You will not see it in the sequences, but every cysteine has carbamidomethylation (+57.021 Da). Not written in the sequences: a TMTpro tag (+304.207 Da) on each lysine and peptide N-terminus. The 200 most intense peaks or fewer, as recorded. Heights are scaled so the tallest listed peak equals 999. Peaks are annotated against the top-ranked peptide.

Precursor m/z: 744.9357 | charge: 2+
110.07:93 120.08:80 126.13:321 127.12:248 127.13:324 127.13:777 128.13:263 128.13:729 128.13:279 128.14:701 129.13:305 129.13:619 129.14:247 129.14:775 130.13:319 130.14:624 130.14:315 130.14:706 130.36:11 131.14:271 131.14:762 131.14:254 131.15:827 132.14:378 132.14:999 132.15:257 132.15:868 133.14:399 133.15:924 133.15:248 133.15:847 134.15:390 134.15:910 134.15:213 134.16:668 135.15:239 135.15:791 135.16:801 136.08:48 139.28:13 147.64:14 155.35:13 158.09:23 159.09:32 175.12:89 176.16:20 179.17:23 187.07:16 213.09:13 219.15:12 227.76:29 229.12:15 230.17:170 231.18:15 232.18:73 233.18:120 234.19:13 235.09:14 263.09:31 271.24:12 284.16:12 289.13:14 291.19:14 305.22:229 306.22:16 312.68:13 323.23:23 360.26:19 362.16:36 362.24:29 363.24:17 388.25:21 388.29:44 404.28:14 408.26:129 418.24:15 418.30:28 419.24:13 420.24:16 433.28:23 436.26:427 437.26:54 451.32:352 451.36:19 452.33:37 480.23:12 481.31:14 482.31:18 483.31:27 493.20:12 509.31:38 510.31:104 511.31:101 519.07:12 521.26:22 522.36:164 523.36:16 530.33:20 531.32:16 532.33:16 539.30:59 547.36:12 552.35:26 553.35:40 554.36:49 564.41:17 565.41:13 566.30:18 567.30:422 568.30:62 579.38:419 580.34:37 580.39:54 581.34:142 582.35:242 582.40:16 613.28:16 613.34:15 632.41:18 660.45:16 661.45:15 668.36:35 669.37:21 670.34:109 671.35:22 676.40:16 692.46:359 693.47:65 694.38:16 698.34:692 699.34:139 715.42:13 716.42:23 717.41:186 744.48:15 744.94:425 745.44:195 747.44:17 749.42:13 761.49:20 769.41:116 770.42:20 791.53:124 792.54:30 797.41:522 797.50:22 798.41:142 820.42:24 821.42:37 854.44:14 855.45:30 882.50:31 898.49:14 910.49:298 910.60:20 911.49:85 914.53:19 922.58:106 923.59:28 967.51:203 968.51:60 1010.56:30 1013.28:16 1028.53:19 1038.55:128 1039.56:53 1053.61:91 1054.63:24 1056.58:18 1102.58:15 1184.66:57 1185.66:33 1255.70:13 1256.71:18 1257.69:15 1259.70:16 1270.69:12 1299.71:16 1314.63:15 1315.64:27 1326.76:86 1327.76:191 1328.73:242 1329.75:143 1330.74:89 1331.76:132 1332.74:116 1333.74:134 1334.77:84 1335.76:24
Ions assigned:
m/z 451.32: y1 +K
m/z 522.36: y2 +A
m/z 579.38: y3 +G
m/z 692.46: y4 +L
m/z 791.53: y5 +V
m/z 922.58: y6 +M
m/z 1053.61: y7 +M
m/z 436.26: b1 +M
m/z 567.30: b2 +M
m/z 698.34: b3 +M
m/z 797.41: b4 +V
m/z 910.49: b5 +L
m/z 967.51: b6 +G
m/z 1038.55: b7 +A
m/z 408.26: a1
m/z 539.30: a2
m/z 670.34: a3
m/z 769.41: a4
m/z 882.50: a5
m/z 1010.56: a7
m/z 744.94: precursor++
m/z 235.09: internal-MM-CO
m/z 263.09: internal-MM
m/z 362.16: internal-MMV
m/z 305.22: cleaved tag
m/z 126.13: reporter ion
m/z 127.12: reporter ion
m/z 127.13: reporter ion
m/z 127.13: reporter ion
m/z 128.13: reporter ion
m/z 128.13: reporter ion
m/z 128.13: reporter ion
m/z 128.14: reporter ion
m/z 129.13: reporter ion
m/z 129.13: reporter ion
m/z 129.14: reporter ion
m/z 129.14: reporter ion
m/z 130.13: reporter ion
m/z 130.14: reporter ion
m/z 130.14: reporter ion
m/z 130.14: reporter ion
m/z 131.14: reporter ion
m/z 131.14: reporter ion
m/z 131.14: reporter ion
m/z 131.15: reporter ion
m/z 132.14: reporter ion
m/z 132.14: reporter ion
m/z 132.15: reporter ion
m/z 132.15: reporter ion
m/z 133.14: reporter ion
m/z 133.15: reporter ion
m/z 133.15: reporter ion
m/z 133.15: reporter ion
m/z 134.15: reporter ion
m/z 134.15: reporter ion
m/z 134.15: reporter ion
m/z 134.16: reporter ion
m/z 135.15: reporter ion
m/z 135.15: reporter ion
m/z 135.16: reporter ion
m/z 306.22: cleaved tag isotope
m/z 437.26: b1 isotope
m/z 452.33: y1 isotope
m/z 523.36: y2 isotope
m/z 568.30: b2 isotope
m/z 671.35: a3 isotope
m/z 693.47: y4 isotope
m/z 699.34: b3 isotope
m/z 745.44: precursor++ isotope
m/z 770.42: a4 isotope
m/z 792.54: y5 isotope
m/z 798.41: b4 isotope
m/z 911.49: b5 isotope
m/z 968.51: b6 isotope
m/z 1039.56: b7 isotope
m/z 1054.63: y7 isotope
Putative peptide: MMMVLGAK (high)
Molecular formula: C53[13C]14H119N11[15N]4O15S3; Theoretical neutral mass: 1487.8523 Da; Mass error: +3.0 ppm; Share of listed intensity explained: 85%; Backbone bonds with an ion: 7 of 7; Source protein: Chromodomain-helicase-DNA-binding protein 4 (CHD4, Q14839); Taxon: Homo sapiens; Order not fixed by the main ion series: none

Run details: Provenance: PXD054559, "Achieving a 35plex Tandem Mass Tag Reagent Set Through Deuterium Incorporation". The sample was prepared from Homo sapiens. Digestion of the proteins employed trypsin. For these spectra the fragmentation method was HCD.